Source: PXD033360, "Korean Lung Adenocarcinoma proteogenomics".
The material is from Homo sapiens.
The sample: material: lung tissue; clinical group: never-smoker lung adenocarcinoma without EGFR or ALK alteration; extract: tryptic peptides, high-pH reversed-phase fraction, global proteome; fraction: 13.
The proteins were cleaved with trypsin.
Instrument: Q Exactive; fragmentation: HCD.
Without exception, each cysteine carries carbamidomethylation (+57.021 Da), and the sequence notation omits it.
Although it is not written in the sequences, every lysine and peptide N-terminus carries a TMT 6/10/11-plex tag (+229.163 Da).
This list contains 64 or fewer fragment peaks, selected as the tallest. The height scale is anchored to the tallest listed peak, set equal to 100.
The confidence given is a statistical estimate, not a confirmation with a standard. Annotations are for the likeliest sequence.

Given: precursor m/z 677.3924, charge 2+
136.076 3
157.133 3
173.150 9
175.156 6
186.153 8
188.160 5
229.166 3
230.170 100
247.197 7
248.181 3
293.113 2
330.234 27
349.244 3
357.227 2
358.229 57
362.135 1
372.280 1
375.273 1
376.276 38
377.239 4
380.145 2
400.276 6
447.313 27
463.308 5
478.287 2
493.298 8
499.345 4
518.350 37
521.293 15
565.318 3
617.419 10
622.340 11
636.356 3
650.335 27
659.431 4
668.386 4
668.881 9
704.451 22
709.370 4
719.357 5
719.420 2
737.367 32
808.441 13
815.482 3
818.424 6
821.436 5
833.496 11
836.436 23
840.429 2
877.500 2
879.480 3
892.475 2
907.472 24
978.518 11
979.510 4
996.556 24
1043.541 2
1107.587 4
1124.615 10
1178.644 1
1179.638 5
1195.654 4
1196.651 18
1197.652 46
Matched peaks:
m/z 136.076: imm Y
m/z 230.170: whole tag
m/z 293.113: YE internal
m/z 330.234: a(1)
m/z 358.229: b(1)
m/z 362.135: YES-H2O internal
m/z 376.276: y(1)
m/z 380.145: YES internal
m/z 447.313: y(2)
m/z 493.298: a(2)
m/z 518.350: y(3)
m/z 521.293: b(2)
m/z 617.419: y(4)
m/z 622.340: a(3)
m/z 650.335: b(3)
m/z 668.386: p-H2O^2+
m/z 668.881: p-NH3^2+
m/z 704.451: y(5)
m/z 709.370: a(4)
m/z 719.357: b(4)-H2O
m/z 737.367: b(4)
m/z 808.441: a(5)
m/z 815.482: y(6)-H2O
m/z 818.424: b(5)-H2O
m/z 833.496: y(6)
m/z 836.436: b(5)
m/z 879.480: a(6)
m/z 907.472: b(6)
m/z 978.518: b(7)
m/z 996.556: y(7)
Possible peptides:
* QYESVAAK: 0.99
Mods: only the fixed ones | Calculated monoisotopic mass: 1352.7706 Da | Share of listed intensity explained: 74% | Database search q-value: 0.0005 | Protein match: Vimentin (VIM, P08670) | Protein positions: 275-282 | Species: Homo sapiens | Observed mass: 1352.770 Da | Order not fixed by the main ion series: none